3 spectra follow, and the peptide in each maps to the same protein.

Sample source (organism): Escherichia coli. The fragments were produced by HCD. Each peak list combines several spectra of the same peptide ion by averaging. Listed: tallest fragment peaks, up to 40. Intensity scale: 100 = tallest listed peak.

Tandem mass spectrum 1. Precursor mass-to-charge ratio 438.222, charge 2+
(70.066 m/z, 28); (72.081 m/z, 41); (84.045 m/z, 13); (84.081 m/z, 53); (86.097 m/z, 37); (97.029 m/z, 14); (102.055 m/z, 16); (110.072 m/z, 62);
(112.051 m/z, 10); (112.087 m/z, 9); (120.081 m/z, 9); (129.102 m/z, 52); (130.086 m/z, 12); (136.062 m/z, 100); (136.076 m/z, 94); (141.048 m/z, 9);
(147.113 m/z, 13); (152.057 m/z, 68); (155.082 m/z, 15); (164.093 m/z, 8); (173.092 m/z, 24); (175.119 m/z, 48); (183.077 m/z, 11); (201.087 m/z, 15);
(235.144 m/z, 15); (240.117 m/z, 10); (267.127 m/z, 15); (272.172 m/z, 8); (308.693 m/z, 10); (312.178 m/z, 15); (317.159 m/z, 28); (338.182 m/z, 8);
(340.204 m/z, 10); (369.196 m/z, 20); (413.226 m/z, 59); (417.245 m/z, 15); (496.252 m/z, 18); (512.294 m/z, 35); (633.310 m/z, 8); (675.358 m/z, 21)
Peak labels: imm(Y) at 136.076; imm(H) at 110.072; y3 at 413.226; y1 at 175.119; imm(V) at 72.081; y4 at 512.294; a2 at 173.092; y5 at 675.358; a1 at 102.055; y2 at 312.178; b2 at 201.087; imm(E-H2O) at 84.045; b2-H2O at 183.077; imm(R-NH3) at 112.087; y5 2+ at 338.182
Putative peptide: EAYVTHR
Reliability: 0.99

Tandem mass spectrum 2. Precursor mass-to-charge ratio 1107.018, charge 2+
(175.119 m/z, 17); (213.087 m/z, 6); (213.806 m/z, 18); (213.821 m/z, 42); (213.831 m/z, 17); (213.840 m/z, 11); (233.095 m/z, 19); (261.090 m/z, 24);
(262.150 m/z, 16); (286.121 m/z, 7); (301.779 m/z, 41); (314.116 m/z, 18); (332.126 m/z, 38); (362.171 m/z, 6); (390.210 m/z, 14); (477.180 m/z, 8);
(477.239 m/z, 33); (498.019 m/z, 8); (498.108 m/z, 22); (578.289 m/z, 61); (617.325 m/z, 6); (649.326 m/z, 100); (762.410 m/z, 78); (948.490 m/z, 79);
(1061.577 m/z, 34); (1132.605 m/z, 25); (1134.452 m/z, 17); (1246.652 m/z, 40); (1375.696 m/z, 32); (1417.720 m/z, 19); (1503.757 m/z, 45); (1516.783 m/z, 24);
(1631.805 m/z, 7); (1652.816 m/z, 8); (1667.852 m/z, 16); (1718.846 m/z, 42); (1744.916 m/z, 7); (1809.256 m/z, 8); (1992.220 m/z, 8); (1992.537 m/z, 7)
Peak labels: y6 at 649.326; y8 at 948.490; y7 at 762.410; y5 at 578.289; y13 at 1503.757; y15 at 1718.846; y11 at 1246.652; b3 at 332.126; y9 at 1061.577; y4 at 477.239; y12 at 1375.696; y10 at 1132.605; b2 at 261.090; a2 at 233.095; b3-H2O at 314.116; y1 at 175.119; b10-H2O at 1134.452; y2 at 262.150; y3 at 390.210; b4-H2O at 477.180; y14 at 1631.805
Putative peptide: EMAYSQQENALWLATSQSR
Reliability: 0.99

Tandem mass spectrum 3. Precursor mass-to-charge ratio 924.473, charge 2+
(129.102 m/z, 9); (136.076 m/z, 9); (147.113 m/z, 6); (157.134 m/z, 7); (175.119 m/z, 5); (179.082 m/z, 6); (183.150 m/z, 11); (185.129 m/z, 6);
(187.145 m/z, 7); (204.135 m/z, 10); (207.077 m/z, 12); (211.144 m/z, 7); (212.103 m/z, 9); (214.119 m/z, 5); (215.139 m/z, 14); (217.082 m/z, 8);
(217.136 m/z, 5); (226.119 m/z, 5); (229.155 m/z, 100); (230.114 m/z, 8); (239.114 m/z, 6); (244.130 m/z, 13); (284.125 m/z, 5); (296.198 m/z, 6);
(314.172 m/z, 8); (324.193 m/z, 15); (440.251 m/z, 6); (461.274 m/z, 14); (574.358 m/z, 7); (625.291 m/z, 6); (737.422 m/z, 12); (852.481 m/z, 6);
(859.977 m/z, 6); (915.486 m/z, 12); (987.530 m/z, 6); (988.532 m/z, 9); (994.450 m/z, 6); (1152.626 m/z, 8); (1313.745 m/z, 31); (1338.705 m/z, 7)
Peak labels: b3 at 324.193; y5 at 461.274; y7 at 737.422; y2 at 204.135; imm(Y) at 136.076; y1-H2O at 129.102; y11 at 1152.626; y13 at 1338.705; y6 at 574.358; b6 at 625.291; a3 at 296.198; b10-H2O at 994.450; y1 at 147.113
Putative peptide: E[Glu->pyro-Glu]LVADDATNTVYISGIGK
Reliability: 0.99

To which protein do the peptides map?
Uncharacterized protein YncE (yncE, P76116).

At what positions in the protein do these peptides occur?
EMAYSQQENALWLATSQSR (45-63), ELVADDATNTVYISGIGK (145-162), EAYVTHR (285-291).

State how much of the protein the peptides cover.
Sequence coverage: 44/353 residues, 12%.